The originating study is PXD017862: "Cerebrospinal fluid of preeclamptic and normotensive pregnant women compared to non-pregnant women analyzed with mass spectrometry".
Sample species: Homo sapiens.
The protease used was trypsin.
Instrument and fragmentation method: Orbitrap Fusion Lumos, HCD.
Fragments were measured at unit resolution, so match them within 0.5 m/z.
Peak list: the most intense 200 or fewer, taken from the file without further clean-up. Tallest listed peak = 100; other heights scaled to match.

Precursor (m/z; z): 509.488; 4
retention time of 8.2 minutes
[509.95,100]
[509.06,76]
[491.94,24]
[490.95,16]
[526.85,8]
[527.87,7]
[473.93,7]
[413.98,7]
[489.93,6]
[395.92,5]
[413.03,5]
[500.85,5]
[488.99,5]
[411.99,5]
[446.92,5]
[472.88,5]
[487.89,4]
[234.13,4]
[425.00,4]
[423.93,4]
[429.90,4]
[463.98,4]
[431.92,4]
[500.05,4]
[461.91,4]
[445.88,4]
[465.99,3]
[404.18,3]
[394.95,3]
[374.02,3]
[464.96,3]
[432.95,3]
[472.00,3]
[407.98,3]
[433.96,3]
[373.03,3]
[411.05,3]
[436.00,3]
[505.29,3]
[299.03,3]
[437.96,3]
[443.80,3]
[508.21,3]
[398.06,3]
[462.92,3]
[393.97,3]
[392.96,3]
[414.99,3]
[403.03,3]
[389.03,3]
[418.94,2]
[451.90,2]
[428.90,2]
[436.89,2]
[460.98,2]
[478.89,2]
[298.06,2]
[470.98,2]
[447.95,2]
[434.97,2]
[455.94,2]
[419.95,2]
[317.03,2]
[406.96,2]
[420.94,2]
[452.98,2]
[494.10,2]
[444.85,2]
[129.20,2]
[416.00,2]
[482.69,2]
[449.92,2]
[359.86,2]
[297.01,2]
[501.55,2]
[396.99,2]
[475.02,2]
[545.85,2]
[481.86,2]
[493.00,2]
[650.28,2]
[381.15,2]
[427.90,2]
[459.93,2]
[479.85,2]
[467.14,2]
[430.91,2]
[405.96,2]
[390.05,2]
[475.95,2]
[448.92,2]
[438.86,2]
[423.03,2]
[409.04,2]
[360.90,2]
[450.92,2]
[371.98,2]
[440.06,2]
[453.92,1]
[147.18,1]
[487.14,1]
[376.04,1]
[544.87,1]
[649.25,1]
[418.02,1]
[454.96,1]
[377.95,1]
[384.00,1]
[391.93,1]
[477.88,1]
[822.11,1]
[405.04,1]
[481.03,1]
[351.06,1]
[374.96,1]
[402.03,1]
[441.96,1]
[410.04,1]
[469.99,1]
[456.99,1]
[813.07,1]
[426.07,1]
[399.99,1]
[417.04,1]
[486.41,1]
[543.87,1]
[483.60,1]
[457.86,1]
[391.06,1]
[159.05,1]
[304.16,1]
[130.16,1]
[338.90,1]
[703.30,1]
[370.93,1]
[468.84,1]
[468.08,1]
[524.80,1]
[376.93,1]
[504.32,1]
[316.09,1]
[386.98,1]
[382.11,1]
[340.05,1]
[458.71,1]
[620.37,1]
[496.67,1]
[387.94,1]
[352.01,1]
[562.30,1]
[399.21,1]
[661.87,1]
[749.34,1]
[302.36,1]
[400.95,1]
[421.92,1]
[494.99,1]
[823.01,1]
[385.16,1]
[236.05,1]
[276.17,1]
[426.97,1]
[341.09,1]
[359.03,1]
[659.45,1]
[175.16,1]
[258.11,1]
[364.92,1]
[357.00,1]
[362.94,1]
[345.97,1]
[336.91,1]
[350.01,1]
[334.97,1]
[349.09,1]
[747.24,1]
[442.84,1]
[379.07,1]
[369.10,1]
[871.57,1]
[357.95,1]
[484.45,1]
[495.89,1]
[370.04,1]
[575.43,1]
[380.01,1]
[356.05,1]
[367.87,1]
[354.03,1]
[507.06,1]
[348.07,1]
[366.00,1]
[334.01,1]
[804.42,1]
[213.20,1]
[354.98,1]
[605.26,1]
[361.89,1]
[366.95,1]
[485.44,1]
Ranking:
- SHRSYSCQVTHEGSTVEK [95%]
Modifications: none; Explained intensity: 5%; Residues whose order the peaks leave open: S1-S6, C7-H11, S14-V16
Peaks accounted for: 147.18 [y1], 276.17 [y2], 359.86 [b6 2+], 491.94 [b13 3+], 620.37 [y6], 749.34 [y7]